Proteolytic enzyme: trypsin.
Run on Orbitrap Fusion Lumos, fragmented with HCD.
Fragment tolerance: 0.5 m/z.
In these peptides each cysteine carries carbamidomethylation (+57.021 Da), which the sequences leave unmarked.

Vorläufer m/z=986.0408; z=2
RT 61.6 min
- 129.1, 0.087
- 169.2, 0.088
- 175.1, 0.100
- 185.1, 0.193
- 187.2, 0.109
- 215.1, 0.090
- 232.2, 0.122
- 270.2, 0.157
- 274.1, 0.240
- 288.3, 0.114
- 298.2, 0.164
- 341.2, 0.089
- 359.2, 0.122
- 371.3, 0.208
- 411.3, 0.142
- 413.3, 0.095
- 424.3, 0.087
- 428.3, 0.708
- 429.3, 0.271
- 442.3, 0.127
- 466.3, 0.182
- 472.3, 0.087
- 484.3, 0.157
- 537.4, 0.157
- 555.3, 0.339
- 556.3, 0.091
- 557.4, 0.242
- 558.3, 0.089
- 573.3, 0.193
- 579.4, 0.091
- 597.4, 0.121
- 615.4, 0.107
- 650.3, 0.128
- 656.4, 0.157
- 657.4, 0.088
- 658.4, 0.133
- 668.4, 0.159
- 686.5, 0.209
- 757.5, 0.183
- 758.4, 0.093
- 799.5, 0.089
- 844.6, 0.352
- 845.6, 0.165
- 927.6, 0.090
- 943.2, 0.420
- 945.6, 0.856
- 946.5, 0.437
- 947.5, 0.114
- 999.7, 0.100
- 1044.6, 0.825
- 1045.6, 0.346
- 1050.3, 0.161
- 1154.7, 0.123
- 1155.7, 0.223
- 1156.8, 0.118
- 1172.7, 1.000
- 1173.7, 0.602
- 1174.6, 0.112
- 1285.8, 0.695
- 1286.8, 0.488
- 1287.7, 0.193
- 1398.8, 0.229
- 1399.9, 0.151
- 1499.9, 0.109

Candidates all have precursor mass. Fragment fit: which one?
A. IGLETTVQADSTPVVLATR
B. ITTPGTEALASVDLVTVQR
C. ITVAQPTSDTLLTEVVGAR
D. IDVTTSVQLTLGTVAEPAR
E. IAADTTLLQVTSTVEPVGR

Choice E (IAADTTLLQVTSTVEPVGR). Compare the matched b and y ions: 7 for A, 3 for B, 4 for C, 5 for D and 20 for E.

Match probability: 99%
Peak assignments:
mz,ion
175.1,y1
185.1,b2
215.1,y2-17
232.2,y2
371.3,b4
411.3,y4-17
428.3,y4
429.3,y4 isotope
472.3,b5
555.3,b6-18
556.3,b6-18 isotope
557.4,y5
558.3,y5 isotope
573.3,b6
656.4,y6
657.4,y6 isotope
658.4,a7
668.4,b7-18
686.5,b7
757.5,y7
758.4,y7 isotope
799.5,b8
844.6,y8
845.6,y8 isotope
927.6,b9
945.6,y9
946.5,y9 isotope
1044.6,y10
1045.6,y10 isotope
1154.7,y11-18
1155.7,y11-17
1156.8,y11-17 isotope
1172.7,y11
1173.7,y11 isotope
1285.8,y12
1286.8,y12 isotope
1398.8,y13
1399.9,y13 isotope
1499.9,y14